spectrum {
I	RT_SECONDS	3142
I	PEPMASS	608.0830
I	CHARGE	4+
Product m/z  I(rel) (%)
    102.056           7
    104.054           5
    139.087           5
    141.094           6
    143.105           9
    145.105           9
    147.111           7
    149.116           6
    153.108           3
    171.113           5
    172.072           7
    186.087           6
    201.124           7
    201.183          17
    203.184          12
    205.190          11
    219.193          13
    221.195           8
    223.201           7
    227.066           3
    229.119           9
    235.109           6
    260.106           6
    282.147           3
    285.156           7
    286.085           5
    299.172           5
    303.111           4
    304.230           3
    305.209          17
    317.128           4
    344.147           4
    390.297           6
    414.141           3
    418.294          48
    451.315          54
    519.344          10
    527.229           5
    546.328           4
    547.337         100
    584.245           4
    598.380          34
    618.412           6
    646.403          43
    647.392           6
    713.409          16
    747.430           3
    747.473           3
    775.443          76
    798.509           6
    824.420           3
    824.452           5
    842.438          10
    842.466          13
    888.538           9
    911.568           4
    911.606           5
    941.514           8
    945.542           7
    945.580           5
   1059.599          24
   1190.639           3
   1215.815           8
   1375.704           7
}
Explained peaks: y1 451.315, y2 598.380, y3 713.409, y4 842.466, y5 941.514, b1 418.294, b2 547.337, b3 646.403, b4 775.443, b5 888.538, b6 945.542, b7 1059.599, b8 1190.639, b10 1375.704, y4-H2O 824.452, a1 390.297, a2 519.344, a3 618.412, internal LG 171.113, internal GN 172.072, internal QG 186.087, internal EV-CO 201.124, internal EV 229.119, internal MQ 260.106, internal QGL 299.172, internal GNM 303.111, internal MQG 317.128, immonium E 102.056, immonium M 104.054, whole tag 305.209
ID: (itraq8)-LEVELGNMQGLVEDFK(itraq8)
Certainty: 99%
Source protein: Keratin, type II cytoskeletal 8 (KRT8, A0ABI8AMH6)
Residues: 206-221
Measured neutral mass: 2428.303 Da
Residues the ladder does not order: Q9-G10

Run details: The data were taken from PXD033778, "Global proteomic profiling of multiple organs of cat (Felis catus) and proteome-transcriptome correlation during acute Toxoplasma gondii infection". Species: Felis catus. Sample details: time: 7 days post-infection. enzyme=trypsin. Spectra were acquired on TripleTOF 5600.